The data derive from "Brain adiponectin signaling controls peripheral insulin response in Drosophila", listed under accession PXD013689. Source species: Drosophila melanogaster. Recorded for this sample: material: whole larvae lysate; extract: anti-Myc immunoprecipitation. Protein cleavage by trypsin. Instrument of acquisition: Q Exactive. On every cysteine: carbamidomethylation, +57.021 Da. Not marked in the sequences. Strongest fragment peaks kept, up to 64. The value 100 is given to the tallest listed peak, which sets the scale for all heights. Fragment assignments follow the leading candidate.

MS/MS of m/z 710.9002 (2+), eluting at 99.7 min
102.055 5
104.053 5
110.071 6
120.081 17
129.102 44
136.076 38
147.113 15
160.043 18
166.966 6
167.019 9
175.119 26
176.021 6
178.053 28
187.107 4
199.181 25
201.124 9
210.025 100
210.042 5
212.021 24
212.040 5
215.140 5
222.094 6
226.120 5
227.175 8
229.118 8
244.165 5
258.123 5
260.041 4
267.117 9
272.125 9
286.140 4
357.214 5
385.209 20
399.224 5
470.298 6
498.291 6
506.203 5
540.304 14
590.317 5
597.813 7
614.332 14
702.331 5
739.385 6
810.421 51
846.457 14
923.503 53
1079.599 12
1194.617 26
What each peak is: 175.119 is y1 | 739.385 is y6 | 810.421 is y7 | 923.503 is y8 | 1079.599 is y10 | 540.304 is y10++ | 1194.617 is y11 | 597.813 is y11++ | 227.175 is b2 | 399.224 is b4 | 498.291 is b5 | 199.181 is a2 | 470.298 is a5 | 272.125 is DGV internal | 286.140 is LDG internal | 385.209 is LDGV internal | 102.055 is imm(E) | 110.071 is imm(H)
Sequences that fit:
- ILDGVIANEALHR (99%)
Mods: none; Molecular formula: C62H105N19O19; Calculated monoisotopic mass: 1419.7834 Da; Share of listed intensity explained: 40%; Source protein: 116 kDa U5 small nuclear ribonucleoprotein component (Dmel\CG4849, Q9VAX8); Position in protein: 794-806; Order not shown by the fragments: N8-H12